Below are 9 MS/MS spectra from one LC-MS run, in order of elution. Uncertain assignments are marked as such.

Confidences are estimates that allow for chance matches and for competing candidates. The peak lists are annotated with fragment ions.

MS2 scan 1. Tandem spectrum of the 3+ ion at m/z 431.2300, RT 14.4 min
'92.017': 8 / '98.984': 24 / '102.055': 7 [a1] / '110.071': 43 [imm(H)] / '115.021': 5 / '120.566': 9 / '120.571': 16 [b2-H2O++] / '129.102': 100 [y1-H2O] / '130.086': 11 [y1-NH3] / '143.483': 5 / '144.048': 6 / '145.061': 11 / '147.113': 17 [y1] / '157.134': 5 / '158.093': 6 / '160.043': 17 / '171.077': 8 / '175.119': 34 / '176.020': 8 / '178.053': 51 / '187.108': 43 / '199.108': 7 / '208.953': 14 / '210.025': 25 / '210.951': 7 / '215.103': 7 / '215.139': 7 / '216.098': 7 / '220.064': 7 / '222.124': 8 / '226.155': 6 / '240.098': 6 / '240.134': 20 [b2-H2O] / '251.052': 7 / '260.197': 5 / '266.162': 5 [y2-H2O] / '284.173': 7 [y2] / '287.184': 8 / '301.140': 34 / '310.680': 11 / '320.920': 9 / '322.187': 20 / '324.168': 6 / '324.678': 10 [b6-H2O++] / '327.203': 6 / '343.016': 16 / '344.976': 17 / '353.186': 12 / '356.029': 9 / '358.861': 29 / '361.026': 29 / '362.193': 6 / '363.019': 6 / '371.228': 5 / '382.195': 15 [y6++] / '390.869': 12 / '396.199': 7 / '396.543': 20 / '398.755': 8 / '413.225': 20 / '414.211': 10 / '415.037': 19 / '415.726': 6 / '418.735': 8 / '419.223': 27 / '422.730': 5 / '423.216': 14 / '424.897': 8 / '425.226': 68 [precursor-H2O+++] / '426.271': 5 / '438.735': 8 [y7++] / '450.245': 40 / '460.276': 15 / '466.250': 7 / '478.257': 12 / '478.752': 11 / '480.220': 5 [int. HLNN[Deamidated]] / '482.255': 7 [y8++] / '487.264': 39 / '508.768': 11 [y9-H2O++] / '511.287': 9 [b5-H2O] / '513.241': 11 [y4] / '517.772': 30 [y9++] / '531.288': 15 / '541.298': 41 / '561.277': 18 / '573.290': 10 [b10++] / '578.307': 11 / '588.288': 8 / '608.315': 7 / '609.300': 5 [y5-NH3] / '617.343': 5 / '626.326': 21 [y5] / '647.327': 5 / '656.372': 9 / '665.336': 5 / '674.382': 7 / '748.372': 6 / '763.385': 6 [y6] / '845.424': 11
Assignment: EKASLHLNN[Deamidated]HK
Confidence: 60%
Runners-up: EKASLHLN[Deamidated]NHK (confidence 40%)
These differ only in where the modification sits.

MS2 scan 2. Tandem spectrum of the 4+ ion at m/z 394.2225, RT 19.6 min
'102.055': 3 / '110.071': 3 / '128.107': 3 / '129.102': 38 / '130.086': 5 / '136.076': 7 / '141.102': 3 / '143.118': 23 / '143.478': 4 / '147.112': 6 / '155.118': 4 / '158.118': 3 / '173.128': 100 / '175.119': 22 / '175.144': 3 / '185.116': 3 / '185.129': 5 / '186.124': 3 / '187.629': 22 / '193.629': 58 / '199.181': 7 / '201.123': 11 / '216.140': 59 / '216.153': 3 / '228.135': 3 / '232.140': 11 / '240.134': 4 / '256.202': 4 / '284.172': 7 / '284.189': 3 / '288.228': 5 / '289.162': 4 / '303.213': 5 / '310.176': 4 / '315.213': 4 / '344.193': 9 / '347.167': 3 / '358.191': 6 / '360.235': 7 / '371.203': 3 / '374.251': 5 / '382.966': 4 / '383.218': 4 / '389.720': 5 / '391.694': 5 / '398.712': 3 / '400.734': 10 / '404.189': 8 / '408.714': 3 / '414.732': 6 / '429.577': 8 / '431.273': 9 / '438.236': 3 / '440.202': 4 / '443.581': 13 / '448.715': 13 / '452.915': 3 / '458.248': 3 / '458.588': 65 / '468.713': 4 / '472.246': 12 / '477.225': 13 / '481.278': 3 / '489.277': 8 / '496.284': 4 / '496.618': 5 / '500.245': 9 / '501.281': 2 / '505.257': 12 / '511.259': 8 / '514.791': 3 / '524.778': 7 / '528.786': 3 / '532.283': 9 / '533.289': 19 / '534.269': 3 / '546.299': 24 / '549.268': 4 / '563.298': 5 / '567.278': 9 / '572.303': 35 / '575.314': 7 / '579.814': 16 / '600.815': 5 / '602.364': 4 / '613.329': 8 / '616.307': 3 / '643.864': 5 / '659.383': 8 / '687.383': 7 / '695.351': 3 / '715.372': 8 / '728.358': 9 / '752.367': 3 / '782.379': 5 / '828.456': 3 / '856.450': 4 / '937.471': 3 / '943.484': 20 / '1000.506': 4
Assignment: no confident match

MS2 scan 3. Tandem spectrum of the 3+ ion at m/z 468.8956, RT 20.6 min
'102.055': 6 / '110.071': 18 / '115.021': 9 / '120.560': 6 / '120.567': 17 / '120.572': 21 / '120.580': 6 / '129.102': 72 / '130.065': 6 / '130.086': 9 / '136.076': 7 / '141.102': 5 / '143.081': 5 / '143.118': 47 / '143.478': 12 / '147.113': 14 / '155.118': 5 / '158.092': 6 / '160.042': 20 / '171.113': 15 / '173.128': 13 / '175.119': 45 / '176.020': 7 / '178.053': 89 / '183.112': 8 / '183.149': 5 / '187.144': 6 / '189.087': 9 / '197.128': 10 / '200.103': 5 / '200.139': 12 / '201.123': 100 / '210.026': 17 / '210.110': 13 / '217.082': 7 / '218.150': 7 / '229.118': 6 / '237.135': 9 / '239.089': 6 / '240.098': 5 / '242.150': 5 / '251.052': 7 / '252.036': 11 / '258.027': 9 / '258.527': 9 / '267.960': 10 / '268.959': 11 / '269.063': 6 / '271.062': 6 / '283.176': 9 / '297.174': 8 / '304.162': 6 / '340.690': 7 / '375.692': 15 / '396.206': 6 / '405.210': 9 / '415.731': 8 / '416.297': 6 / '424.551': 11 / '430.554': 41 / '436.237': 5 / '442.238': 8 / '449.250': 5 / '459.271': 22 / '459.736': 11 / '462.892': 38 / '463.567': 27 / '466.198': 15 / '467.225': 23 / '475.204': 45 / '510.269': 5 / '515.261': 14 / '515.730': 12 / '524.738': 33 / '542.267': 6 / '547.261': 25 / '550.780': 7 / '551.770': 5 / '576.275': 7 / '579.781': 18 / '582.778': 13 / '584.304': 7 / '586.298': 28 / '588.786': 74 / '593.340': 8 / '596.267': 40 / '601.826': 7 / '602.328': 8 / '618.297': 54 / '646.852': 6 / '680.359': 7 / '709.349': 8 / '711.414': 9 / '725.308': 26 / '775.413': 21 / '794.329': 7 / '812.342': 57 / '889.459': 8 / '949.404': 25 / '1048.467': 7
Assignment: unknown

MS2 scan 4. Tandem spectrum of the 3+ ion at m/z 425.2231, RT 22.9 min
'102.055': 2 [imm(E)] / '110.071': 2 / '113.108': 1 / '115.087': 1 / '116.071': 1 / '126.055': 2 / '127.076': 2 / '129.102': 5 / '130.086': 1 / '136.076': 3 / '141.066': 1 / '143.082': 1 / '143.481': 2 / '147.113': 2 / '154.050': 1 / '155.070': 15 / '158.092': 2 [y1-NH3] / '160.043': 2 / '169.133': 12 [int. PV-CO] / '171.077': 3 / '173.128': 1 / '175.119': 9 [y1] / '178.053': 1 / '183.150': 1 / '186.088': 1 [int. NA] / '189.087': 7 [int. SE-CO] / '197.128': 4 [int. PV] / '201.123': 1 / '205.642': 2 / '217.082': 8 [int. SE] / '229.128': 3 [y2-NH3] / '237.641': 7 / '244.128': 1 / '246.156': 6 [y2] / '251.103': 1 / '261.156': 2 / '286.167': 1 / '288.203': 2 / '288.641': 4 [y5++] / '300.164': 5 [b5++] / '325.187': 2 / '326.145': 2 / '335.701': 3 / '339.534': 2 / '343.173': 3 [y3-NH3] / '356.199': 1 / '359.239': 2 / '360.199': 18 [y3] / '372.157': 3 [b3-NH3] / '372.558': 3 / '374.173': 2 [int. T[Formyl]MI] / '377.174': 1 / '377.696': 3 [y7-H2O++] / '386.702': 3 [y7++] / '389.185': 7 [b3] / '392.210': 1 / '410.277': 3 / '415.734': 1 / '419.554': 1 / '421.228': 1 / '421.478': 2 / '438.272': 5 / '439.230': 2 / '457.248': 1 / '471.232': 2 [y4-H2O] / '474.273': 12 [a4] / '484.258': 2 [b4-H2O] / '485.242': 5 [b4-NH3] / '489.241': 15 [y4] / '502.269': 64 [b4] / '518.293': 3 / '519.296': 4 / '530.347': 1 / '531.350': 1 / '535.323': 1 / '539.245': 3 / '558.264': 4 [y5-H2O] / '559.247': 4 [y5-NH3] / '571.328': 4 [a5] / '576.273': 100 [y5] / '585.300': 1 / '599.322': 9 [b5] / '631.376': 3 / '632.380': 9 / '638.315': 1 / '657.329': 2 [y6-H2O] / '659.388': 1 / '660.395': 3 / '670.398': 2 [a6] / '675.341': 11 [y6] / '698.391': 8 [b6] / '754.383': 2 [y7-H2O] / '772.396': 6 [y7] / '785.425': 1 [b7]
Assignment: KT[Formyl]MIPVSENAR
Confidence: 75%
Runners-up: [Formyl]-KTMIPVSENAR (confidence 10%); something unlisted (confidence 15%)
These differ only in where the modification sits.

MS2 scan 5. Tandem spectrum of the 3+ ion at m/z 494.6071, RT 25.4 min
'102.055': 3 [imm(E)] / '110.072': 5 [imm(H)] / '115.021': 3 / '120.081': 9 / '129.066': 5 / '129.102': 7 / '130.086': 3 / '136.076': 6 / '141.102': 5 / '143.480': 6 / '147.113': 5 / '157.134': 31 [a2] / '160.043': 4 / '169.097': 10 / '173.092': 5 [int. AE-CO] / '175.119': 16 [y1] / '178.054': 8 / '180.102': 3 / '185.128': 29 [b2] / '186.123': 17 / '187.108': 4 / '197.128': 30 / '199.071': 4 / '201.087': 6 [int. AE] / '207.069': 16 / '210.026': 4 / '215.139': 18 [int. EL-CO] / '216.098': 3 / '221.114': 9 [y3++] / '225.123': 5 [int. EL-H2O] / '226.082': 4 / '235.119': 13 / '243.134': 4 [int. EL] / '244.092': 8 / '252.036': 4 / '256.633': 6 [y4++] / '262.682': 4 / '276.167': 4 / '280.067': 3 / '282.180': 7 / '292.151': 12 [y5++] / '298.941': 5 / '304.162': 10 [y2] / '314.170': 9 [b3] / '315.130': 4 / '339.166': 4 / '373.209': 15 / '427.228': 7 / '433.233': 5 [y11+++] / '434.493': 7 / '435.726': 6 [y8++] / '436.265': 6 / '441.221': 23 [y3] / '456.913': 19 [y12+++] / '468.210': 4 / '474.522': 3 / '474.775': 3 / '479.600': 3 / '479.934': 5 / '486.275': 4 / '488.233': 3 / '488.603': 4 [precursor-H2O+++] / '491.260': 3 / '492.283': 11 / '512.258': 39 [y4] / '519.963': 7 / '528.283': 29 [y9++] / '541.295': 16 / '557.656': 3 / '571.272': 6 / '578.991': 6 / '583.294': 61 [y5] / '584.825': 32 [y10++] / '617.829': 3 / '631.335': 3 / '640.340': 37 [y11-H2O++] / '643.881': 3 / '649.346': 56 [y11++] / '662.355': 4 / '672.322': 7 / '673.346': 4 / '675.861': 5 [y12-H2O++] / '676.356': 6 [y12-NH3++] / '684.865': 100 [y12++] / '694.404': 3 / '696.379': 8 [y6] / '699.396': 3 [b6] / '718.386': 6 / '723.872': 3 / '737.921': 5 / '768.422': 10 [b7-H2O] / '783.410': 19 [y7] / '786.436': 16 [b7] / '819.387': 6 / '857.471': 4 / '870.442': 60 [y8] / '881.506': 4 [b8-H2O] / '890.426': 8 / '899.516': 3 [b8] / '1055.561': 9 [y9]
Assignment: IAELK[Carbamidomethyl]SSIAAHER
Confidence: 90%
Cleavages seen: 12 of 12

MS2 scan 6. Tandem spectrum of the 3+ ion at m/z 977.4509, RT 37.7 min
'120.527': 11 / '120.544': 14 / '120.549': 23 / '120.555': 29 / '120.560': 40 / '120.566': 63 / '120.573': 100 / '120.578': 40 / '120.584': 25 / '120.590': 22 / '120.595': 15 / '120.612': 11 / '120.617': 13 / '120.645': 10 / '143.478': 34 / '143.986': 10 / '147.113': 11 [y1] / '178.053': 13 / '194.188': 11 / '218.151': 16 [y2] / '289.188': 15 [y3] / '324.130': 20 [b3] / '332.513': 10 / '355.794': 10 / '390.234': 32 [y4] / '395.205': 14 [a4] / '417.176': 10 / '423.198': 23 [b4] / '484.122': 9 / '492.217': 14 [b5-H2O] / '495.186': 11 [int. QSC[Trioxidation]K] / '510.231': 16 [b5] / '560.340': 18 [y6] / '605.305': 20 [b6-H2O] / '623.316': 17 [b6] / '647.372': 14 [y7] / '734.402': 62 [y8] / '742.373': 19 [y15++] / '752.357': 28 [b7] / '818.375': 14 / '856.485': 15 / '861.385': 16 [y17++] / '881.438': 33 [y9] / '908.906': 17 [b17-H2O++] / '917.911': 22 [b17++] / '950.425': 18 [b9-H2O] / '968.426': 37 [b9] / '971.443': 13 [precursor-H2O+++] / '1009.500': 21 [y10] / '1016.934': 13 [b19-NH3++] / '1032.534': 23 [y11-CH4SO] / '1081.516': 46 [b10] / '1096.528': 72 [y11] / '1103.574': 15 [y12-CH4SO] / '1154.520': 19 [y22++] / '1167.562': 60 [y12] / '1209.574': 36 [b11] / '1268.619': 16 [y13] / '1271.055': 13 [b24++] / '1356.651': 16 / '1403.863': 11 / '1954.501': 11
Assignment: GEHVSIESEIQSC[Trioxidation]KSTASQM[Oxidation]SSGITAAK
Confidence: 85%
Runners-up: something unlisted (confidence 15%)
Cleavages seen: 21 of 27

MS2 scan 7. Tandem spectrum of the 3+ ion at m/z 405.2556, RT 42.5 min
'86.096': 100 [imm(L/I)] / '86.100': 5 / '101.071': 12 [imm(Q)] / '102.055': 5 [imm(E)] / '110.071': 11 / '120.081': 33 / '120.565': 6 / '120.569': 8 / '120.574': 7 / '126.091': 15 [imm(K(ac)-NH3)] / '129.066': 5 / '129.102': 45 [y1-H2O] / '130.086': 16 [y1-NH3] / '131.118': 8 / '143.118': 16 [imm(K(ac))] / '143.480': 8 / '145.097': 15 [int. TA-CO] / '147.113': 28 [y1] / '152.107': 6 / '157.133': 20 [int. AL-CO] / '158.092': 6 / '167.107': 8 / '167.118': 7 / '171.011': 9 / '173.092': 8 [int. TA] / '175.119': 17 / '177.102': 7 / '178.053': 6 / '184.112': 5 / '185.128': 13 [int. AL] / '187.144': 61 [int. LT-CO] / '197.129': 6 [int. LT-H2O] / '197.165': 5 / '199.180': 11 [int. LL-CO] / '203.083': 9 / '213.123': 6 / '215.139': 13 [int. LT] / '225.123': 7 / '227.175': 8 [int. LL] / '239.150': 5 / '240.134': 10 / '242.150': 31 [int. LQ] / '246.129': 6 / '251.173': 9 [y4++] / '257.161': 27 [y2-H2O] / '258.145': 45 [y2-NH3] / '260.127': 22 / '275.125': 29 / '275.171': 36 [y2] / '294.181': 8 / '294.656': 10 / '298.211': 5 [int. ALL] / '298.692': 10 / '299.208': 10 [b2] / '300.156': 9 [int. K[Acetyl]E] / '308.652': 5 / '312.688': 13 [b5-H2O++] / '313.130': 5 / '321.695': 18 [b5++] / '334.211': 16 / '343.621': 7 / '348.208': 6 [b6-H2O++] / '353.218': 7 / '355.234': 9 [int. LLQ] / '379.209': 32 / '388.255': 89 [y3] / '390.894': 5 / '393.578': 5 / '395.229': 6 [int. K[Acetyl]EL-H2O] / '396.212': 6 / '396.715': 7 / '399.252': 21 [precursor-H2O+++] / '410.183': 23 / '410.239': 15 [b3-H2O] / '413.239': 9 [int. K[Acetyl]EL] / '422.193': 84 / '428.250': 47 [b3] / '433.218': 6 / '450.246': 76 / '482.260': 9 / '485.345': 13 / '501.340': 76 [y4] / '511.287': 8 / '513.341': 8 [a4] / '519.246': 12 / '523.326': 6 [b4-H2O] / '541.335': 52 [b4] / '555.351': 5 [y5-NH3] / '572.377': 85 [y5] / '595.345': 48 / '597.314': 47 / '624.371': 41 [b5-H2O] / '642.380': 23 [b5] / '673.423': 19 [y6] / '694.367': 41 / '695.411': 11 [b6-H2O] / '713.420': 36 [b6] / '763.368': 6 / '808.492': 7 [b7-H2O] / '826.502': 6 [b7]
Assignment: KK[Acetyl]ELTALLQK
Confidence: 50%
Runners-up: K[Acetyl]KELTALLQK (confidence 40%)
These differ only in where the modification sits.

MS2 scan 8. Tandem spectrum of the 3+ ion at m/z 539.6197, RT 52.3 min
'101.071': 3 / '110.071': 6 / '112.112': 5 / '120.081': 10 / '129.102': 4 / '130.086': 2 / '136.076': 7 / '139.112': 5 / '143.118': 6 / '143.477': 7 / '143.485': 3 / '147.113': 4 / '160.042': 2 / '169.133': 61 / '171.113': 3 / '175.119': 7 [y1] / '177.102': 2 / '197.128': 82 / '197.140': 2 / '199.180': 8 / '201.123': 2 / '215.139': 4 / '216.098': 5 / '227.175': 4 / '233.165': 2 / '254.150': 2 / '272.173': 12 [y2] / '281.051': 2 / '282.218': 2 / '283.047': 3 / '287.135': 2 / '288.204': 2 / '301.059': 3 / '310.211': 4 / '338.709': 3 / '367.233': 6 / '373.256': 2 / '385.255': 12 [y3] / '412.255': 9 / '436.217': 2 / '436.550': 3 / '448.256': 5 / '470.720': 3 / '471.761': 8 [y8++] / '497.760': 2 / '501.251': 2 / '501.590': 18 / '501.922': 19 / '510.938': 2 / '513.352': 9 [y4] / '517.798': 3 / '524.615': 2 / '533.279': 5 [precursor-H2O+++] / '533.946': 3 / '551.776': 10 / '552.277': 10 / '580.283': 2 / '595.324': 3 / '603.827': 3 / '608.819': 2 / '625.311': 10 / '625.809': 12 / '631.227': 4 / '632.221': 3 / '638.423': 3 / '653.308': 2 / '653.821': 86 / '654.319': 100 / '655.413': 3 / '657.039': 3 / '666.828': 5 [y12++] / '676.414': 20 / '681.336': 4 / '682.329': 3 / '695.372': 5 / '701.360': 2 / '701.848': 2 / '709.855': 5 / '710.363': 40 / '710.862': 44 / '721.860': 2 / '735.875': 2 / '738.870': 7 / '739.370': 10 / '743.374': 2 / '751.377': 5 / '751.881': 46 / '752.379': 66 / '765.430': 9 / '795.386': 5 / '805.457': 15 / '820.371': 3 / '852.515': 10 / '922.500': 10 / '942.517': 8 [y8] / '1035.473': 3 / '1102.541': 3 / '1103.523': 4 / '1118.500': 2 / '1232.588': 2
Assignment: VLAESSSSNPMKLPR at M+1
Confidence: 30%
Runners-up: something unlisted (confidence 70%)

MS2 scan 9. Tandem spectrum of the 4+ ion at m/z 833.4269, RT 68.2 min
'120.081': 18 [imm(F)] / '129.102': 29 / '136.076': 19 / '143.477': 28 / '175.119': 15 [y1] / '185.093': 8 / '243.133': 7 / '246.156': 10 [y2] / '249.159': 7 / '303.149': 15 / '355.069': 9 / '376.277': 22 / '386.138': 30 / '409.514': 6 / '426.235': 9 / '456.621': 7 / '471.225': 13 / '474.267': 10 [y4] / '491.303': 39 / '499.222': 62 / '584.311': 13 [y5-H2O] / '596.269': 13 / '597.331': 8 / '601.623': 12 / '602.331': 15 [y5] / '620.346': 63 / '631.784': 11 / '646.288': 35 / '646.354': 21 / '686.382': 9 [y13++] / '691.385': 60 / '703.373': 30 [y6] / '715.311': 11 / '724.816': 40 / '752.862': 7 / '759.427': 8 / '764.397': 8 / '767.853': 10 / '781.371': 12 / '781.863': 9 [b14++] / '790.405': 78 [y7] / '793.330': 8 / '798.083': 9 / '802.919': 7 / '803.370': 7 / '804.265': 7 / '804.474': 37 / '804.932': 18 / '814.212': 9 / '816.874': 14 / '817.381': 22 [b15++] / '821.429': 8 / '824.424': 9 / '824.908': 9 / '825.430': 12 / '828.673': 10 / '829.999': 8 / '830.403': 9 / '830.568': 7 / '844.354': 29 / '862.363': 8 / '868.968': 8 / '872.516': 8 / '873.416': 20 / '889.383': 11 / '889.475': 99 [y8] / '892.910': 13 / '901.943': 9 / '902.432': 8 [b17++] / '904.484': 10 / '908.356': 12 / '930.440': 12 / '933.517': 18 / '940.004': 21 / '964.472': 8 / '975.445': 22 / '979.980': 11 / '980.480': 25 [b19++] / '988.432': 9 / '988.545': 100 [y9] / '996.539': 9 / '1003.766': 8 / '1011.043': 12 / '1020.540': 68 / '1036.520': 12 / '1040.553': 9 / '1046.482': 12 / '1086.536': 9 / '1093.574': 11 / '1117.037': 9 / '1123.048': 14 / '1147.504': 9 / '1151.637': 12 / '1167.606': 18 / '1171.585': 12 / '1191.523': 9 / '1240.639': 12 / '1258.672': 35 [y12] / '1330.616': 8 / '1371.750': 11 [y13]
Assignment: [Formyl]-M[Oxidation]KPGC[Carbamidomethyl]EQFAVAADIALGGVLGNVVVSTQDIAR
Confidence: 15%
Runners-up: M[Oxidation]K[Formyl]PGC[Carbamidomethyl]EQFAVAADIALGGVLGNVVVSTQDIAR (confidence 10%); something unlisted (confidence 75%)
These differ only in where the modification sits.

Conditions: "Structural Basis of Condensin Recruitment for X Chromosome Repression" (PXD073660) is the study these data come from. This one is from Caenorhabditis elegans. The study asks how the C. elegans dosage compensation condensin IDC is recruited to the X chromosomes and identifies SDC-3 as an adaptor binding the DPY-27 elbow. Purified recombinant condensin IDC subcomplexes and SDC-3 fragments were cross-linked with BS3 and analysed by cross-linking mass spectrometry to support cryo-EM structural modelling. Recombinant proteins cross-linked with 0.5 mM BS3, cross-linked bands excised from SDS-PAGE, in-gel trypsin digest; Vanquish Neo with 50 cm µPAC Neo column, 60 min gradient; Orbitrap Ascend DDA, stepped HCD. Enzyme used for proteolysis: trypsin. Data were collected on Orbitrap Ascend.